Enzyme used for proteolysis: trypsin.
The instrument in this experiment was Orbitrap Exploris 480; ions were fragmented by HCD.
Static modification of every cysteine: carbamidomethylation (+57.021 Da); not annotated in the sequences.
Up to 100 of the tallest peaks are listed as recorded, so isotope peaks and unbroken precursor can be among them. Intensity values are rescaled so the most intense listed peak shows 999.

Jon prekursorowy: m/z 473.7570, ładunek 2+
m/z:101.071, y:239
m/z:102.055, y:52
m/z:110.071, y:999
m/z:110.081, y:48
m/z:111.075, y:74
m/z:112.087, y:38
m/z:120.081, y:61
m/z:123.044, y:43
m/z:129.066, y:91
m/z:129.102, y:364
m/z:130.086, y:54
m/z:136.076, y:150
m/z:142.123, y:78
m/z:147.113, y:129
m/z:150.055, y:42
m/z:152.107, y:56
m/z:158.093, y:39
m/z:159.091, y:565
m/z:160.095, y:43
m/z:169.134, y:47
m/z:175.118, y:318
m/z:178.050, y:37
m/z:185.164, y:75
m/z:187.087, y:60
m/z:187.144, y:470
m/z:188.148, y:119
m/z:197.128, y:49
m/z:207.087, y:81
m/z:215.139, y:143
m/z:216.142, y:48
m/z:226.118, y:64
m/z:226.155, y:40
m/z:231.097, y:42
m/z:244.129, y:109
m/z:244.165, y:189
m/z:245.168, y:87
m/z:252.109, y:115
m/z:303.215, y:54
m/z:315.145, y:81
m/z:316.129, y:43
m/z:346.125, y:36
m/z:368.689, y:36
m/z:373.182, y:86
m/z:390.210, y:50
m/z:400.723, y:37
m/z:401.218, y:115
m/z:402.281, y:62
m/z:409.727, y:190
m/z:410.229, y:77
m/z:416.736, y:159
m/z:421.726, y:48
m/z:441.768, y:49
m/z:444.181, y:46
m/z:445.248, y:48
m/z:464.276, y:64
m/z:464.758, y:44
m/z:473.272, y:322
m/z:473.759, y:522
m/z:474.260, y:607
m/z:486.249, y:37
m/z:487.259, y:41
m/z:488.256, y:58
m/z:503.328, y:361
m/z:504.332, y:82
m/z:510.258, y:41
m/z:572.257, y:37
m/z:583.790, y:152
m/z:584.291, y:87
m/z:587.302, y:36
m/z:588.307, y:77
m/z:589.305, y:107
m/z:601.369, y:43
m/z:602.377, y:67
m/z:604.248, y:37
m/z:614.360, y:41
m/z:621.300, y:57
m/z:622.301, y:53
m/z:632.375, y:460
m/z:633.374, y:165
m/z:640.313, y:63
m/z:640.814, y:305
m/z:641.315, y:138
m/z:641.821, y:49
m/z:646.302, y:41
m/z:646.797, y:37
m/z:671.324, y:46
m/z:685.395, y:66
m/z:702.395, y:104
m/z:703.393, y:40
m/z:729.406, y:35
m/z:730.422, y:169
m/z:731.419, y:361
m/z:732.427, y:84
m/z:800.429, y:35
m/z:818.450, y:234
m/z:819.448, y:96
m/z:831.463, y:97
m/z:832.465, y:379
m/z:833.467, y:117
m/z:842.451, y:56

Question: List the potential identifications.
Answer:
* GAWETVKR (prob. 99%)

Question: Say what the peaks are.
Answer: 175.118 y(1), 303.215 y(2), 402.281 y(3), 503.328 y(4), 632.375 y(5), 818.450 y(6), 409.727 y(6)(2+), 445.248 y(7)(2+), 129.066 b(2), 315.145 b(3), 444.181 b(4), 158.093 y(1)-17, 614.360 y(5)-18, 400.723 y(6)-18(2+), 401.218 y(6)-17(2+), 101.071 a(2), 464.758 prec-18(2+), 473.759 prec(2+), 102.055 immonium E, 112.087 immonium R-17, 159.091 immonium W, 160.095 immonium W+i, 410.229 y(6)(2+)+i, 474.260 prec(2+)+i, 504.332 y(4)+i, 633.374 y(5)+i, 819.448 y(6)+i

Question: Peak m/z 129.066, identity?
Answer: For m/z 129.066, the assignment is b(2): the first 2 residues (GA), charge 1+.